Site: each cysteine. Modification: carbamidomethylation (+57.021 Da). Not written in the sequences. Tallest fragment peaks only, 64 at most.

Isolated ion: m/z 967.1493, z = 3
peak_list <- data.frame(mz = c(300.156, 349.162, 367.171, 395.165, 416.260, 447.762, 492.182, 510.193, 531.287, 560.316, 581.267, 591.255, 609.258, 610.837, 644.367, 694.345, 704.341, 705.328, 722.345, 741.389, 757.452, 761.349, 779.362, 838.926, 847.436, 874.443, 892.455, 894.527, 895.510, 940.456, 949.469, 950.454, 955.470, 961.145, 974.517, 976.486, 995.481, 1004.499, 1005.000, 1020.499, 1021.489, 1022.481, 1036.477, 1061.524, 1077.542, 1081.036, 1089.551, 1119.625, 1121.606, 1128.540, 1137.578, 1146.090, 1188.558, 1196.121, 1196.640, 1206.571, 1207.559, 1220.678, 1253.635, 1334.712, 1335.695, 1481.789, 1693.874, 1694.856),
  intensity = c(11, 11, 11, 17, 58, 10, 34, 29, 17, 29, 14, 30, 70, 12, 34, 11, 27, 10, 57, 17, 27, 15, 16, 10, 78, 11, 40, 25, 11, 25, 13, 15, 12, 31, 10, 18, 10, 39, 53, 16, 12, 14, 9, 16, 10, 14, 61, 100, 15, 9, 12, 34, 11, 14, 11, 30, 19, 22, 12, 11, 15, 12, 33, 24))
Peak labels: y_4 = 416.26 | y_5 +D = 531.29 | y_6 +I = 644.37 | y_7 +I = 757.45 | y_8 +H = 894.53 | y_8 2+ = 447.76 | y_10 +PQ = 1119.63 | y_10 2+ = 560.32 | y_11 +T = 1220.68 | y_11 2+ = 610.84 | y_12 +N = 1334.71 | y_13 +F = 1481.79 | y_13 2+ = 741.39 | y_15 +PD = 1693.87 | y_15 2+ = 847.44 | y_17 2+ +GE = 940.46 | y_19 2+ +GA = 1004.50 | y_21 2+ +GL = 1089.55 | y_22 2+ +I = 1146.09 | b_4 = 395.17 | b_5 +D = 510.19 | b_6 +V = 609.26 | b_7 +I = 722.35 | b_8 +G = 779.36 | b_9 +L = 892.46 | b_10 +G = 949.47 | b_11 +A = 1020.50 | b_12 +G = 1077.54 | b_13 +E = 1206.57 | b_22 2+ = 1128.54 | y_15-NH3 2+ = 838.93 | y_19-H2O 2+ = 995.48 | y_21-NH3 2+ = 1081.04 | y_22-NH3 2+ = 1137.58 | b_5-H2O = 492.18 | b_6-H2O = 591.26 | b_7-H2O = 704.34 | b_8-H2O = 761.35 | b_9-H2O = 874.44 | b_13-H2O = 1188.56 | a_4 = 367.17 | a_6 = 581.27 | a_7 = 694.35 | parent-H2O 3+ = 961.15 | internal IDA = 300.16 | y_19 2+ 13C = 1005.00
Best candidate: EAGHDVIGLGAGEPDFNTPQHIIDAAVR
Reliability: almost certain
Precursor mass error: +0.0 ppm
Precursor neutral mass: 2898.426 Da
Order not shown by the fragments: E1-H4, P14-D15, P19-Q20, A25-R28

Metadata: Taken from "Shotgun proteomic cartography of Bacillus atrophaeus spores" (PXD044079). Organism of origin: Bacillus atrophaeus ATCC 9372. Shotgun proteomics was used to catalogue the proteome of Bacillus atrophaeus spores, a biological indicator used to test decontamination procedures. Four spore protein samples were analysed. Recorded for this sample: strain: ATCC 9372; material: spores; extract: SDS-PAGE single band, trypsin digest. Proteins were proteolysed with trypsin. Data were collected on Q Exactive HF.